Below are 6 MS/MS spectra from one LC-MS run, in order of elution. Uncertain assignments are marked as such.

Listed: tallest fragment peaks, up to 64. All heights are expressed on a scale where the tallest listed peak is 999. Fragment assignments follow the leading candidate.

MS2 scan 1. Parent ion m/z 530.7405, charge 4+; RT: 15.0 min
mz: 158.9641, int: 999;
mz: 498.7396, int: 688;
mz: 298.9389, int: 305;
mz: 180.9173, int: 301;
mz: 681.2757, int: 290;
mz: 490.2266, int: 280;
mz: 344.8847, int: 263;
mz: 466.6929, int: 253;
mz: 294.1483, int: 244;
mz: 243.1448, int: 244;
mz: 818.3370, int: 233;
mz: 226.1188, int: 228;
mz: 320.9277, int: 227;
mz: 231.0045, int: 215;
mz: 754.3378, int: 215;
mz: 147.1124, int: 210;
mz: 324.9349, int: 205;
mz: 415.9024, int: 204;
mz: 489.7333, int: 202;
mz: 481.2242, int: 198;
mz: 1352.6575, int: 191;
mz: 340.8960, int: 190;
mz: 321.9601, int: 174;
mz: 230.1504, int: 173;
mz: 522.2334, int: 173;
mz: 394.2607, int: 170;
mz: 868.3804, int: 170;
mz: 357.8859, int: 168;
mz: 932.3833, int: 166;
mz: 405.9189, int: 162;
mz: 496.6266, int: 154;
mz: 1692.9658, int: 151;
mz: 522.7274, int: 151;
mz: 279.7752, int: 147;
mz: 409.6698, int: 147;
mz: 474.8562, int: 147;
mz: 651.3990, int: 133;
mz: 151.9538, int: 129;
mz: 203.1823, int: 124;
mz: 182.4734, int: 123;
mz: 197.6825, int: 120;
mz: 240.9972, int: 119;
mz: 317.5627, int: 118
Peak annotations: none
Top candidate: none found
Observed mass: 2118.933 Da

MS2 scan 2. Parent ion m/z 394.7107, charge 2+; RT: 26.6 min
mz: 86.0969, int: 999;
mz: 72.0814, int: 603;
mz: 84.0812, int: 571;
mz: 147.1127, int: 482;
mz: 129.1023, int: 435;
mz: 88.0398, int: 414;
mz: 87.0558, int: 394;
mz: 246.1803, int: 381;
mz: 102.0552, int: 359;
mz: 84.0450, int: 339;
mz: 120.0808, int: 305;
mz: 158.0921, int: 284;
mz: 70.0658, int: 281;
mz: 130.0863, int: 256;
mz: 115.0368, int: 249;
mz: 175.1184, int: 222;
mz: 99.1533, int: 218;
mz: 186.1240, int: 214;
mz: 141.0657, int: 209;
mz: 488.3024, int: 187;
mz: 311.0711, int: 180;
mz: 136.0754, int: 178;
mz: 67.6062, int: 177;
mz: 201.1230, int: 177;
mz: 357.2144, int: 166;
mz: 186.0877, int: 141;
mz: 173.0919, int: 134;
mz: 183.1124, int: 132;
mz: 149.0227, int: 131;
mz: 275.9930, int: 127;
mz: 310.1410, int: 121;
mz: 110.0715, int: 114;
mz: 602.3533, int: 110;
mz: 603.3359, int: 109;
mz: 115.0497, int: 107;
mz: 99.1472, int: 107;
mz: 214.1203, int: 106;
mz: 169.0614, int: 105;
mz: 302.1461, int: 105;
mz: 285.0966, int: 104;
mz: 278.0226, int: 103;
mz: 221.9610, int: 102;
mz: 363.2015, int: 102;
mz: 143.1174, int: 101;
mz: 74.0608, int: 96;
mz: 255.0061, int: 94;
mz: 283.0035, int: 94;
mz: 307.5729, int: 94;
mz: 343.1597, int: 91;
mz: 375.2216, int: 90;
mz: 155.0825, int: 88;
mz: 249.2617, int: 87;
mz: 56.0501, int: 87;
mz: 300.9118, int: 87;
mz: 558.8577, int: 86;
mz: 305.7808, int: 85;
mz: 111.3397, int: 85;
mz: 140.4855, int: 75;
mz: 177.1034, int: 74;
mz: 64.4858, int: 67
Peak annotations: 147.1127: y1 +K; 246.1803: y2 +V; 375.2216: y3 +E; 603.3359: y5 +EV; 186.0877: b2 +AN; 129.1023: y1-H2O; 130.0863: y1-NH3; 357.2144: y3-H2O; 169.0614: b2-NH3; 158.0921: a2; 343.1597: internal-NEV; 72.0814: immonium V; 84.0450: immonium E-H2O; 84.0812: immonium K-NH3; 87.0558: immonium N; 102.0552: immonium E
Top candidate: ANEVEVK (confidence 35%) / NADELVK (confidence 20%)
The evidence is split between these peptides.
Observed mass: 787.407 Da

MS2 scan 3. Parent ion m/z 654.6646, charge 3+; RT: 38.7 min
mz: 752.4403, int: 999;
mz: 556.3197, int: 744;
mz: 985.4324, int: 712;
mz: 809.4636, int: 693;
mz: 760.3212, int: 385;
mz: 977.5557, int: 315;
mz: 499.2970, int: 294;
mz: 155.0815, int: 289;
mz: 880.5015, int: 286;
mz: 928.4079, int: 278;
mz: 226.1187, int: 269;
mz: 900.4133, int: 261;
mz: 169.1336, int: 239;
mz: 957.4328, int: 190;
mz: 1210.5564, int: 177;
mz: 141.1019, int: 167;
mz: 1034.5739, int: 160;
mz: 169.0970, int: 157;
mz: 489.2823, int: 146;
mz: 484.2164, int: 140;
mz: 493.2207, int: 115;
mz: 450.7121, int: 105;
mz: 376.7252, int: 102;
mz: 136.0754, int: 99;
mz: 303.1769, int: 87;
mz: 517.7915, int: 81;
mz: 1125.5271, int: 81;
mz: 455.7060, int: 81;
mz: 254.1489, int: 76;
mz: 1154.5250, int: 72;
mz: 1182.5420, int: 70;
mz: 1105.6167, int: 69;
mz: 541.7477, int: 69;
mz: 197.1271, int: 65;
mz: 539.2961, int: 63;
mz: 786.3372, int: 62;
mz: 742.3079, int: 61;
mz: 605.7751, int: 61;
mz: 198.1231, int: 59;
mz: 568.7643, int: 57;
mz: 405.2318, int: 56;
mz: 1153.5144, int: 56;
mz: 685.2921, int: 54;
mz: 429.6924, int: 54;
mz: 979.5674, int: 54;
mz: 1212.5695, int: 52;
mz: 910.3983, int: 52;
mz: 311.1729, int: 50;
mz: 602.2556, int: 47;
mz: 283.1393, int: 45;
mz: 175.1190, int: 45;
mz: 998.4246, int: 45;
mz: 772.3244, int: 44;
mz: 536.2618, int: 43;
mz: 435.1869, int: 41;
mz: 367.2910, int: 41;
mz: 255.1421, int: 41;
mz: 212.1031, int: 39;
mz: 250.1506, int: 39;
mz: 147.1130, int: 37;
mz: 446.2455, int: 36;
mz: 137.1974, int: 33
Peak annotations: 175.1190: y1 +R; 303.1769: y3 +GA; 499.2970: y5 +PV; 250.1506: y5++; 556.3197: y6 +G; 752.4403: y8 +PV; 376.7252: y8++; 809.4636: y9 +G; 405.2318: y9++; 880.5015: y10 +A; 977.5557: y11 +P; 489.2823: y11++; 1034.5739: y12 +G; 517.7915: y12++; 1105.6167: y13 +A; 602.2556: b6; 760.3212: b8 +TG; 928.4079: b10 +PA; 985.4324: b11 +G; 493.2207: b11++; 541.7477: b12++ +P; 1153.5144: b13 +A; 1210.5564: b14 +G; 605.7751: b14++; 539.2961: y6-NH3; 685.2921: b7-H2O; 742.3079: b8-H2O; 910.3983: b10-H2O; 455.7060: b10-H2O++; 484.2164: b11-H2O++; 900.4133: a10; 957.4328: a11; 1125.5271: a13; 1182.5420: a14; 141.1019: internal-PA-CO; 155.0815: internal-GP; 169.0970: internal-PA; 169.1336: internal-PV-CO; 197.1271: internal-PV; 226.1187: internal-GPA; 254.1489: internal-GPV; 283.1393: internal-GPAG; 311.1729: internal-GPVG; 1154.5250: b13 iso1
Top candidate: SGDRGETGPAGPAGPVGPVGAR (confidence 99%)
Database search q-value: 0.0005
Observed mass: 1960.972 Da

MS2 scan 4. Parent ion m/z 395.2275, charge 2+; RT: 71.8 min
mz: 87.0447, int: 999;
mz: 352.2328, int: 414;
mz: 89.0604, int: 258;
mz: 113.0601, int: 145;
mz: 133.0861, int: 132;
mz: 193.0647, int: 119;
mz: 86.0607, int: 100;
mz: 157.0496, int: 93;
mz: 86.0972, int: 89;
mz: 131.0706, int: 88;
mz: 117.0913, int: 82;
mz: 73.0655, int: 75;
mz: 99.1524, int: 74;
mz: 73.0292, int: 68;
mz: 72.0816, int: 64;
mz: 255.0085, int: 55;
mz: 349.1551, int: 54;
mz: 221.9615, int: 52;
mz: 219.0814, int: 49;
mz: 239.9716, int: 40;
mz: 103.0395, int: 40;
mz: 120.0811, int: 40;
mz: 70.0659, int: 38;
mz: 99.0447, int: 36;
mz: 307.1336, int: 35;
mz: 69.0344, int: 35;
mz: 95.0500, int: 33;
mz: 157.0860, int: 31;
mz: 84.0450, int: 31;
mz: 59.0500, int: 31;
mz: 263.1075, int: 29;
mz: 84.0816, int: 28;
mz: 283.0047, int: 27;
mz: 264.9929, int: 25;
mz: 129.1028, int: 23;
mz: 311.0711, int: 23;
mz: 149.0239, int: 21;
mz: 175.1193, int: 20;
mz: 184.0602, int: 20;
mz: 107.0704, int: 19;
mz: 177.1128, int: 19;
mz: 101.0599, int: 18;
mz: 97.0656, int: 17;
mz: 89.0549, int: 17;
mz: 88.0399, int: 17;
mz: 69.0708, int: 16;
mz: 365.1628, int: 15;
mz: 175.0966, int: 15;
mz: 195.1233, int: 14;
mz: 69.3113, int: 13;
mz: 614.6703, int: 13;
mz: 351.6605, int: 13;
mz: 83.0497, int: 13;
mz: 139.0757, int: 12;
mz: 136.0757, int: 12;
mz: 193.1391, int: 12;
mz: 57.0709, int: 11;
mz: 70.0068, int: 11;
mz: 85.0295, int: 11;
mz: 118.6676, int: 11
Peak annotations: none
Top candidate: unassigned
Observed mass: 788.440 Da

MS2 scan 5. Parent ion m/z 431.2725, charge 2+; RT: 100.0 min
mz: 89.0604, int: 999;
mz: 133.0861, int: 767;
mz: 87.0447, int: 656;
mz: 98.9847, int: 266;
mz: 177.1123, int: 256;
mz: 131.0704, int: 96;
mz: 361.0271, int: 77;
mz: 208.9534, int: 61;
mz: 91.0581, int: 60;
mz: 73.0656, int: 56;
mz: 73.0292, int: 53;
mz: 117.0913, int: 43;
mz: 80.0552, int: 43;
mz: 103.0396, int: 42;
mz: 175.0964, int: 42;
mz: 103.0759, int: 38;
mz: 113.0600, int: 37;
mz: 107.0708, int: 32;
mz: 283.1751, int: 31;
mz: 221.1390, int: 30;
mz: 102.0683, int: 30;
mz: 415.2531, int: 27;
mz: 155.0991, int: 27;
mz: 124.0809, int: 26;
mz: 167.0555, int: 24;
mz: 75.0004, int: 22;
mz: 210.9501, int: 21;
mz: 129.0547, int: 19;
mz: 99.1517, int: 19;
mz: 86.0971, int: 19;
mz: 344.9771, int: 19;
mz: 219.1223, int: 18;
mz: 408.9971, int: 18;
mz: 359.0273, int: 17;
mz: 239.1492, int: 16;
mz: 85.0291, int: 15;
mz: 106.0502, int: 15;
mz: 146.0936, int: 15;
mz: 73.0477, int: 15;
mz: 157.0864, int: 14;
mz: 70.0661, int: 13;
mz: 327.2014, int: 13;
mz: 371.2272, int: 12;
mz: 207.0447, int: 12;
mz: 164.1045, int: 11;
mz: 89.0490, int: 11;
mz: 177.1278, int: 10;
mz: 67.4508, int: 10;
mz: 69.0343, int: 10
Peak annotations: none
Top candidate: unknown
Observed mass: 860.530 Da

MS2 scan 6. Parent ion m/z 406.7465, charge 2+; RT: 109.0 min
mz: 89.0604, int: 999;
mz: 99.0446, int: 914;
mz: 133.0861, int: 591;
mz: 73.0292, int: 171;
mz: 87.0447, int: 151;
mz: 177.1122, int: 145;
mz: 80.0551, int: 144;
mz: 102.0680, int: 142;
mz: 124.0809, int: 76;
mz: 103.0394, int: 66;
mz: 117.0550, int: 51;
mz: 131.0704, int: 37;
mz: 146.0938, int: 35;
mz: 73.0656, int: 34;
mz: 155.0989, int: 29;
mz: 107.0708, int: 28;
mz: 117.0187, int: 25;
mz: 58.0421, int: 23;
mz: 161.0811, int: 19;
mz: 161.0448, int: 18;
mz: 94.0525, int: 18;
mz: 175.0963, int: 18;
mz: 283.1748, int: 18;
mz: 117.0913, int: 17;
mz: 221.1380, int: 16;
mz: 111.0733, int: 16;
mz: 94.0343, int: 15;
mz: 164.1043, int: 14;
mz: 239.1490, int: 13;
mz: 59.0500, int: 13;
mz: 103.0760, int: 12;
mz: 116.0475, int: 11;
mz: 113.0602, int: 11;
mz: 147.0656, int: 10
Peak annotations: none
Top candidate: unidentified
Observed mass: 811.478 Da

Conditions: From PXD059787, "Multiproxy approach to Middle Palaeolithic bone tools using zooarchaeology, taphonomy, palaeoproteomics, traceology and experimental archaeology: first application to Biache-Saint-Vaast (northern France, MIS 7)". 10 mg bone powder drilled with a diamond-tipped drill, digested in 96-well plates, C18 plate peptide cleanup; analysed by MALDI-FTICR (solarix XR 9.4 T) and nanoLC Orbitrap Q Exactive Plus. The proteins underwent trypsin digestion. Peptide fragmentation: HCD.